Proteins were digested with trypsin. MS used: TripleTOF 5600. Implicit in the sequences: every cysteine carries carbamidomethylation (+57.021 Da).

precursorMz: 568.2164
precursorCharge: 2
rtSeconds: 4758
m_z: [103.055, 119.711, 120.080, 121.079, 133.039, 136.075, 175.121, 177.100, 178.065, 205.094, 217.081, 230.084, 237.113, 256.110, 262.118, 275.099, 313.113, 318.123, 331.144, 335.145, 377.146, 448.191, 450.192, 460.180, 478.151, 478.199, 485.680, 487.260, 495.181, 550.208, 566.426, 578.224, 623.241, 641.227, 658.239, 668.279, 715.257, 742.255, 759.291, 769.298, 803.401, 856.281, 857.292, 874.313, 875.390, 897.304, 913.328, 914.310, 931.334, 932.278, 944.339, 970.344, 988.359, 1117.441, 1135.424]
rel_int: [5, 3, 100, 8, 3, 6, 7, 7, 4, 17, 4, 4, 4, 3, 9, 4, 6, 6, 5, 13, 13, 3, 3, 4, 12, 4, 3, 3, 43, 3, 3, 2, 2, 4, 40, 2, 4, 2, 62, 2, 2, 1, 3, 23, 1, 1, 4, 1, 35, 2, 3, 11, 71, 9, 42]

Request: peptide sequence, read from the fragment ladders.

The 2+ precursor ion, m/z 568.2164, has neutral mass 1134.418 Da.

Take water plus a proton (19.018) as the start and read the y series from the C-terminus:
y1 175.121: +156.103 = R
y2 335.145: +160.024 = C(+57.02)
y3 495.181: +160.036 = C(+57.02)
y4 658.239: +163.058 = Y
y5 759.291: +101.052 = T
y6 874.313: +115.022 = D
y7 931.334: +57.021 = G
y8 988.359: +57.025 = G
Spacing between the final y ion and MH+: 147.07 = F

b series, read from the N-terminus, starting from a proton (1.007):
b2 205.094: +204.087 = perhaps F + G (order unknown)
b3 262.118: +57.024 = G
b4 377.146: +115.028 = D
b5 478.199: +101.053 = T

The match is FGGDTYCCR (calculated mass 1134.422 Da).

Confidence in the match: firm
Peak labels: 120.08 = immonium F; 988.36 = y8; 759.29 = y5; 495.18 = y3; 1135.42 = precursor; 658.24 = y4; 931.33 = y7; 874.31 = y6; 205.09 = b2; 335.15 = y2; 377.15 = b4; 478.15 = y3-NH3; 970.34 = y8-H2O; 262.12 = b3; 175.12 = y1; 177.10 = a2; 318.12 = y2-NH3; 136.08 = immonium Y; 641.23 = y4-NH3; 478.20 = b5; 217.08 = internal-DT; 460.18 = b5-H2O; 913.33 = y7-H2O; 485.68 = y8-H2O²⁺; 857.29 = y6-NH3; 623.24 = b6-H2O; 742.26 = y5-NH3; 914.31 = y7-NH3